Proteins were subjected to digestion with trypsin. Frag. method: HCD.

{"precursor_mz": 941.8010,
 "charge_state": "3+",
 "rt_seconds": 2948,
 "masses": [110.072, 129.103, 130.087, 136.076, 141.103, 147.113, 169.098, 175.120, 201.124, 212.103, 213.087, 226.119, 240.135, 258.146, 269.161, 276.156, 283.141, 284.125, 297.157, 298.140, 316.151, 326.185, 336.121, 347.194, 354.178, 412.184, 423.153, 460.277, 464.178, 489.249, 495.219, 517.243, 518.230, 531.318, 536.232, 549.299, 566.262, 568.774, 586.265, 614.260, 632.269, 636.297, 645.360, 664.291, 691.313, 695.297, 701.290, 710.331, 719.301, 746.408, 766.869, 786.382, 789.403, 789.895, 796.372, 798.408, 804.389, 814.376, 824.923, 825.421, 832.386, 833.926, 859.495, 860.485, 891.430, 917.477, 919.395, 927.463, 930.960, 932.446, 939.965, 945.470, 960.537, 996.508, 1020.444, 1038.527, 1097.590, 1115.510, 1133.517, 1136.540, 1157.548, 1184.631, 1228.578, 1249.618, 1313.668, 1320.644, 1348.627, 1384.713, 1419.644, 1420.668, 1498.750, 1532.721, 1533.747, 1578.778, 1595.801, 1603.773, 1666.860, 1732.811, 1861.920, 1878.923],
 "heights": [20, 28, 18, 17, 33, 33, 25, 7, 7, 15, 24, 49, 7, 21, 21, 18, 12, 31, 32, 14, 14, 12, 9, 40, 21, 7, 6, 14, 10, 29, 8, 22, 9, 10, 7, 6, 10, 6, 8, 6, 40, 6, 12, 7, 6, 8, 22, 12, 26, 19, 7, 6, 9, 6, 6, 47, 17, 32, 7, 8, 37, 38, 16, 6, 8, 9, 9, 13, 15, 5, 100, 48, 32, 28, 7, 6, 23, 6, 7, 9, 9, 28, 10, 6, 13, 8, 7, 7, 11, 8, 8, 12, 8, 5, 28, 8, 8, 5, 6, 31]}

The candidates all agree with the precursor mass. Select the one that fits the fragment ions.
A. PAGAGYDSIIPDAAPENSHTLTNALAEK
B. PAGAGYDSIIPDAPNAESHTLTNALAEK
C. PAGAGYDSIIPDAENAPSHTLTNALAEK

Result: B, PAGAGYDSIIPDAPNAESHTLTNALAEK. Compare the matched b and y ions: 32 for A, 34 for B and 32 for C.

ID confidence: almost certain, 99%
Labelled peaks: {"y18²⁺": 939.97, "b3": 226.12, "b10": 945.47, "y15²⁺": 798.41, "y3": 347.19, "b7": 632.27, "y16²⁺": 833.93, "b9": 832.39, "a2": 141.10, "y1": 147.11, "b4": 297.16, "y9": 960.54, "b9-H2O": 814.38, "int. PDA": 284.13, "y18": 1878.92, "a6": 489.25, "y11": 1184.63, "y15": 1595.80, "y1-H2O": 129.10, "y19²⁺": 996.51, "b8": 719.30, "b2": 169.10, "int. PD": 213.09, "y10": 1097.59, "b6": 517.24, "b8-H2O": 701.29, "b5": 354.18, "y2-H2O": 258.15, "a4": 269.16, "imm(H)": 110.07, "y7": 746.41, "y2": 276.16, "y1-NH3": 130.09, "a9": 804.39, "imm(Y)": 136.08, "y8": 859.50, "y18-H2O²⁺": 930.96, "int. PN": 212.10, "y4": 460.28, "int. DSI": 316.15, "int. DSI-H2O": 298.14, "y12": 1313.67, "b10-H2O": 927.46, "int. APN": 283.14, "y6": 645.36, "a5": 326.19, "int. PDAPNA": 566.26, "y5": 531.32, "b13": 1228.58, "y15-H2O²⁺": 789.40, "b12": 1157.55, "a10": 917.48, "int. GYD": 336.12, "y16-NH3²⁺": 825.42, "y17²⁺": 891.43, "y14": 1498.75, "int. PDAPN": 495.22, "y16": 1666.86, "int. SI": 201.12, "int. PNAE": 412.18, "y13": 1384.71, "y16-H2O²⁺": 824.92, "b7-H2O": 614.26, "y15-NH3²⁺": 789.90, "int. GYDS": 423.15, "y10²⁺": 549.30, "y15-NH3": 1578.78}